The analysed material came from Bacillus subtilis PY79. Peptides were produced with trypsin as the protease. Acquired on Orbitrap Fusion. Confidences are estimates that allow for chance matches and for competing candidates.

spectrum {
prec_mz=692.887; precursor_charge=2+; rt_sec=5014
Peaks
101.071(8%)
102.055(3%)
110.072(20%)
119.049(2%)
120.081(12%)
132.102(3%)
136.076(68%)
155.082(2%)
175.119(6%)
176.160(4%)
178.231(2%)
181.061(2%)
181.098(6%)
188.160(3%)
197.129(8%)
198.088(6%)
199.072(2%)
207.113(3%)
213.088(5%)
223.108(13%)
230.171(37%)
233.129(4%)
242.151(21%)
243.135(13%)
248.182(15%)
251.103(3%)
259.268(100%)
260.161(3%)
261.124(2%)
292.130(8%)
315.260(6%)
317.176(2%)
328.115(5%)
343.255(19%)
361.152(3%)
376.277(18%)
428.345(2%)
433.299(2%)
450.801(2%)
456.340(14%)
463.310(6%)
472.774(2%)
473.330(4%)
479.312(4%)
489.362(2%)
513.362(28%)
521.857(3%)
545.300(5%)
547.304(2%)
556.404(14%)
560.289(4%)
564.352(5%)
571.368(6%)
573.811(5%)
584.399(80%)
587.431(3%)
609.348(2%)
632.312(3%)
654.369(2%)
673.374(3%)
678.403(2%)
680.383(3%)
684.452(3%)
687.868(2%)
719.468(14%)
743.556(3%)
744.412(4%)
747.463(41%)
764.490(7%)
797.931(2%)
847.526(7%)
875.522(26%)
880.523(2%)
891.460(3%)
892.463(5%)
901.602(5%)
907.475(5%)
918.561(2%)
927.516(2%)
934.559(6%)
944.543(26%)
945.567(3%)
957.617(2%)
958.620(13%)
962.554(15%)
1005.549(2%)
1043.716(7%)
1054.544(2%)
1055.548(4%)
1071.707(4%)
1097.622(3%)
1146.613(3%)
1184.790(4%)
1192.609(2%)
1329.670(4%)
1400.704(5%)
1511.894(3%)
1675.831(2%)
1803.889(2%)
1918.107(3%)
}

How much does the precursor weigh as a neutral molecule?
1383.759 Da. Working: subtract the proton mass 1.00728 from the m/z, then multiply by 2.

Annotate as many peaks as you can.
b4 = 584.399, Y immonium = 136.076, b5 = 747.463, intact tag = 230.171, b3 = 513.362, b7-H2O = 944.543, b6 = 875.522, y2-H2O = 242.151, b1 = 343.255, b7 = 962.554, b2 = 456.340, a4 = 556.404, a5 = 719.468, y2-NH3 = 243.135, int GAY = 292.130, Q immonium = 101.071, a6 = 847.526, a1 = 315.260, a7 = 934.559, y1 = 132.102, y2 = 260.161, a2 = 428.345

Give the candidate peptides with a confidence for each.
[TMT6plex]-LLGAYQSYQL [99%]